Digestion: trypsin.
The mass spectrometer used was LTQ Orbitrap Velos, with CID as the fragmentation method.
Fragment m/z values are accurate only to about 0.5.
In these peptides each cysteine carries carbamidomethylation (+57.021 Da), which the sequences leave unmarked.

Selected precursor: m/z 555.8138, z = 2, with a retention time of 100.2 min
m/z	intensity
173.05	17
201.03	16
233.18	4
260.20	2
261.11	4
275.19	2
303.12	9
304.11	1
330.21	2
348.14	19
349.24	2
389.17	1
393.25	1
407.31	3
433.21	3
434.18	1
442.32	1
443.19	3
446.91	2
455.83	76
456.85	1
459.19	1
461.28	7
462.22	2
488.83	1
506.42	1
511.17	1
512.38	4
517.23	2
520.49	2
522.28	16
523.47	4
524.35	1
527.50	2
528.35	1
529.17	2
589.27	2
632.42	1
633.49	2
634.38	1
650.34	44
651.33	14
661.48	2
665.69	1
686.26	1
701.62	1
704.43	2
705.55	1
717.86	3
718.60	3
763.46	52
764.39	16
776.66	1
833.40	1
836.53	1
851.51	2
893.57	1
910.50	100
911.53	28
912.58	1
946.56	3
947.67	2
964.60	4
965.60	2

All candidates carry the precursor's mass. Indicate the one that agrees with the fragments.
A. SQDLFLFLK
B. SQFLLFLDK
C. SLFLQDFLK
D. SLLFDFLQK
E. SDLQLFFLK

Answer: C

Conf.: 99%
Identified fragments:
ion	m/z
a2	173.05
b2	201.03
y2	260.20
b3	348.14
y3	407.31
a4	433.21
b4-18	443.19
y7^2	455.83
b4	461.28
b4 isotope	462.22
y8^2	512.38
y4	522.28
y4 isotope	523.47
y5	650.34
y5 isotope	651.33
y6	763.46
y6 isotope	764.39
y7	910.50
y7 isotope	911.53
b8-18	946.56
b8-18 isotope	947.67
b8	964.60
b8 isotope	965.60